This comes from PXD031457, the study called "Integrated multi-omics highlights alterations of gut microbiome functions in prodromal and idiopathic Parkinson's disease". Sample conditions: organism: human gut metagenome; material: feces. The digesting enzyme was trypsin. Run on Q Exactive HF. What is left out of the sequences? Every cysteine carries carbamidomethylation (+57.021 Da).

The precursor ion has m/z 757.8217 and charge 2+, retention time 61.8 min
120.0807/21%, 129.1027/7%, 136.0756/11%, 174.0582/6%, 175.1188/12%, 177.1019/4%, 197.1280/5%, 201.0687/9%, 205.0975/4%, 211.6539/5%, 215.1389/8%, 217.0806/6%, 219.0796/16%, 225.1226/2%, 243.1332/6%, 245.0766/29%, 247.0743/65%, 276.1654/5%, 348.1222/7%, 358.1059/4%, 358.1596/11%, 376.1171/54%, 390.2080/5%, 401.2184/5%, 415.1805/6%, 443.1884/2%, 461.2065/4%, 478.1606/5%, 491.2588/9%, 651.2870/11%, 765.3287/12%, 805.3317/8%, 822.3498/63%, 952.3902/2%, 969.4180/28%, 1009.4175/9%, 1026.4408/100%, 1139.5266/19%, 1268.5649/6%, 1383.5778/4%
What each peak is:
175.1188 → y1
276.1654 → y2
390.2080 → y3
491.2588 → y4
651.2870 → y5
765.3287 → y6
822.3498 → y7
969.4180 → y8
1026.4408 → y9
1139.5266 → y10
1268.5649 → y11
247.0743 → b2
376.1171 → b3
805.3317 → y7-NH3
952.3902 → y8-NH3
1009.4175 → y9-NH3
358.1059 → b3-H2O
219.0796 → a2
348.1222 → a3
177.1019 → int. GF-CO
205.0975 → int. GF
215.1389 → int. EL-CO
217.0806 → int. DE-CO
225.1226 → int. EL-H2O
243.1332 → int. EL
245.0766 → int. DE
358.1596 → int. DEL
415.1805 → int. DELG
120.0807 → imm. F
Assignment: MDELGFGNCTNTR
Posterior probability: 99%
PTMs: only the fixed ones
Elemental formula: C60H95N19O23S2
Error: -0.1 ppm
Explained intensity: 90%
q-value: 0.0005
Measured neutral mass: 1513.629 Da
Stretches of unproven order: M1-D2